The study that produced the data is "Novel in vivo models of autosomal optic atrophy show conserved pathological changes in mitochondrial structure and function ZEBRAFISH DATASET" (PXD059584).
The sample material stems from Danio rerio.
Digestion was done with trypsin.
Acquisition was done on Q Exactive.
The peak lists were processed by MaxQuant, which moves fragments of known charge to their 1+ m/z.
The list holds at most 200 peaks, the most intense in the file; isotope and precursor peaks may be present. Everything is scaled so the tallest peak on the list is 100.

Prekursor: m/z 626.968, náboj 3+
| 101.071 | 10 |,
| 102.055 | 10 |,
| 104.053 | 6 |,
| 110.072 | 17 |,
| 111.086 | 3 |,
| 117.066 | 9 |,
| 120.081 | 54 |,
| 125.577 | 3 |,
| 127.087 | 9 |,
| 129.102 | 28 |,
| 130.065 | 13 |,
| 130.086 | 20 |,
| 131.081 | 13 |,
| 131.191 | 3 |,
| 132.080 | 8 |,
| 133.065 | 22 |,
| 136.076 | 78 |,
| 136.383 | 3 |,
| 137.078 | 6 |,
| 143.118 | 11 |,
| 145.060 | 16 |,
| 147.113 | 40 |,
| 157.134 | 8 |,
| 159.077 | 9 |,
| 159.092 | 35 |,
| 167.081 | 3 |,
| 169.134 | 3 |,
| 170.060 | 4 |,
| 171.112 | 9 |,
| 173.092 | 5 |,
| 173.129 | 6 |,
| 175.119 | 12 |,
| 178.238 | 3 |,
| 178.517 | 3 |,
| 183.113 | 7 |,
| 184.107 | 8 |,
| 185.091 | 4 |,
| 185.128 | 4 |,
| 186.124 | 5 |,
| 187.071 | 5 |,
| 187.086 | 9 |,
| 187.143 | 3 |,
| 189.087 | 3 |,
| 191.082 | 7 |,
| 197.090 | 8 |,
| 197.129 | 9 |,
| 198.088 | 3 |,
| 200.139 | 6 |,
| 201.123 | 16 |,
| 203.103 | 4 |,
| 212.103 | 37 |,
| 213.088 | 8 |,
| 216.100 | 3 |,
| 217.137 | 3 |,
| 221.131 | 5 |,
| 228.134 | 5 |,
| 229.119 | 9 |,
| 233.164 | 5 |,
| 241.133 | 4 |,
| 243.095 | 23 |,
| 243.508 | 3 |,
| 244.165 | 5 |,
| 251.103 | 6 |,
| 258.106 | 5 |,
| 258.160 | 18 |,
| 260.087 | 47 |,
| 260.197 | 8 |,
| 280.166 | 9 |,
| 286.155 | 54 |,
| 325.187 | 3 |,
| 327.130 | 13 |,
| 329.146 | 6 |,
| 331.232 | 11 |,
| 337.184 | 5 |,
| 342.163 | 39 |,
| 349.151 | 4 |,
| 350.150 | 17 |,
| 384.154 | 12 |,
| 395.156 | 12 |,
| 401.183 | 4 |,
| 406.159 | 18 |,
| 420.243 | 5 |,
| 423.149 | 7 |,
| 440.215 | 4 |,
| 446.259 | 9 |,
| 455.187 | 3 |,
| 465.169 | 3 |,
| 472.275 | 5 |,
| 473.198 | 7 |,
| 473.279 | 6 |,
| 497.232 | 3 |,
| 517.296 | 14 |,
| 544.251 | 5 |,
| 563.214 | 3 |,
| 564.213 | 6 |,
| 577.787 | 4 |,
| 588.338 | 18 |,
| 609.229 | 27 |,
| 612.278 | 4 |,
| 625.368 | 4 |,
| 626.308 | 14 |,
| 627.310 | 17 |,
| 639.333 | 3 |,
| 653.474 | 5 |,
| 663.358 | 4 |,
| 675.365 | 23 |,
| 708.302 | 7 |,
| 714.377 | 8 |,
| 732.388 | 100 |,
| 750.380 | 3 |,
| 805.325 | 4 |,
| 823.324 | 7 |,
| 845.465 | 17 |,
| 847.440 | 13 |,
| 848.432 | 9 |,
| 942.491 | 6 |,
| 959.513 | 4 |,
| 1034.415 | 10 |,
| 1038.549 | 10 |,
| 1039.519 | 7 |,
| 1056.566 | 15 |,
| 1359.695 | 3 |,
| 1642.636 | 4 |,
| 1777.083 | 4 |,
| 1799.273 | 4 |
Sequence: SGDYWVDPNLGSAADAIK (99%)
Mods: none; Chemical formula: C83H123N21O29; Monoisotopic mass: 1877.8796 Da; Intensity explained: 59%; Bond coverage: 16 of 17; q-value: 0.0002; Taxon: Danio rerio; Order not shown by the fragments: S1-G2
Assigned peaks:
732.39,y8
136.08,imm(Y)
286.16,y6-NH3²⁺
260.09,b3
147.11,y1
212.10,int PN
159.09,imm(W)
129.10,y1-H2O
609.23,b5
675.37,y7
130.09,y1-NH3
588.34,y6
845.47,y9
350.15,int YW
145.06,b2
1056.57,y11
517.30,y5
327.13,int DPN
131.08,int SA-CO
395.16,a4
143.12,int LG-CO
331.23,y3
1034.42,b9
1038.55,y11-H2O
446.26,y4
117.07,a2
171.11,int LG
159.08,int SA
714.38,y8-H2O
260.20,y2
213.09,int DP
157.13,int AI-CO
184.11,int PN-CO
708.30,b6
823.32,b7
423.15,b4
137.08,imm(Y) iso1
200.14,int NL-CO
329.15,int AADA
942.49,y10-NH3
187.07,int AD
228.13,int NL
258.11,int AAD
959.51,y10
185.09,int DP-CO
185.13,int AI
440.22,int DPNL
401.18,int WVD
577.79,y12-NH3²⁺
325.19,int PNL